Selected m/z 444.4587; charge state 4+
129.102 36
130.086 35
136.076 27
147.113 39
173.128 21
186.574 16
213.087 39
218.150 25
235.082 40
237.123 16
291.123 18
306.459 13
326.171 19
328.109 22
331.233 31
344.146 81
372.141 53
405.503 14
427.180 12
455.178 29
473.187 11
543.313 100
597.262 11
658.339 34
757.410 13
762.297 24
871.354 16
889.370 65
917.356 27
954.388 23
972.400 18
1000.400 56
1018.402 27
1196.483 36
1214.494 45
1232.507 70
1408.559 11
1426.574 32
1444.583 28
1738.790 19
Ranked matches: {"HN[Ammonia-loss]HTYGSHTVDPDLAK": 0.75}
Assignments: {"129.102": "y1-H2O", "130.086": "y1-NH3", "136.076": "Y immonium", "147.113": "y1", "186.574": "b3++", "213.087": "DP internal", "218.150": "y2", "235.082": "b2", "306.459": "b8+++", "326.171": "PDL internal", "331.233": "y3", "344.146": "a3", "372.141": "b3", "427.180": "VDPD internal", "455.178": "b4-H2O", "473.187": "b4", "543.313": "y5", "658.339": "y6", "757.410": "y7", "762.297": "b7-H2O", "889.370": "a8", "917.356": "b8", "1000.400": "b9-H2O", "1018.402": "b9", "1214.494": "b11-H2O", "1232.507": "b11", "1426.574": "b13-H2O", "1444.583": "b13"}

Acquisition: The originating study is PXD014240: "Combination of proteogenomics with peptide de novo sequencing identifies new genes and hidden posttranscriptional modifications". Sample origin: Sordaria macrospora. Digestion was done with trypsin.